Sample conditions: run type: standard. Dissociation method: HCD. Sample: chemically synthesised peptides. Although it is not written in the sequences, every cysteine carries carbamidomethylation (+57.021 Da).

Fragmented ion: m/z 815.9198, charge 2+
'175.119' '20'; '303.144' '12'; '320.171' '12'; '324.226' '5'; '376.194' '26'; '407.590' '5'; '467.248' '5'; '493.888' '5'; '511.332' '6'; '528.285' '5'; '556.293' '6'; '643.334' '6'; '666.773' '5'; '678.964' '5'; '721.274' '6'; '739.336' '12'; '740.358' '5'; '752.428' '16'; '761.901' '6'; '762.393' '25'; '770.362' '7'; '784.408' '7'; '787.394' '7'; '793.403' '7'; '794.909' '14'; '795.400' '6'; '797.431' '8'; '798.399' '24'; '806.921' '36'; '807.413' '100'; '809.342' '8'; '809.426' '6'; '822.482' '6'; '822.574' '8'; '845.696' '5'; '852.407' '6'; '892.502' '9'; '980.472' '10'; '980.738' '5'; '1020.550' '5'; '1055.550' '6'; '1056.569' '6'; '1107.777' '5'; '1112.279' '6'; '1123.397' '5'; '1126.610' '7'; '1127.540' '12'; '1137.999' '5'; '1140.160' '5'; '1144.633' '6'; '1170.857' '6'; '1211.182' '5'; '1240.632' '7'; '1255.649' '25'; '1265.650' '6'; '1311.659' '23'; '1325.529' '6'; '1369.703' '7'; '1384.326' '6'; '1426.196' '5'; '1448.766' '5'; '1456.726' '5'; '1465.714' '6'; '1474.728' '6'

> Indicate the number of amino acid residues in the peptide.
Its length is 13 residues.

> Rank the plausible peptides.
YRALFQLYAENSR (confidence 99%)

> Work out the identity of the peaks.
175.119: y1; 303.144: b2-NH3; 320.171: b2; 376.194: y3; 528.285: b8 2+; 739.336: y6; 762.393: b6-NH3; 806.921: precursor-H2O 2+; 807.413: precursor-NH3 2+; 852.407: y7; 892.502: b7; 980.472: y8; 1055.550: b8; 1126.610: b9; 1127.540: y9; 1240.632: y10; 1255.649: b10; 1311.659: y11; 1369.703: b11; 1456.726: b12

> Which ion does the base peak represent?
That's precursor-NH3 2+ at m/z 807.413, in other words the whole peptide after loss of ammonia.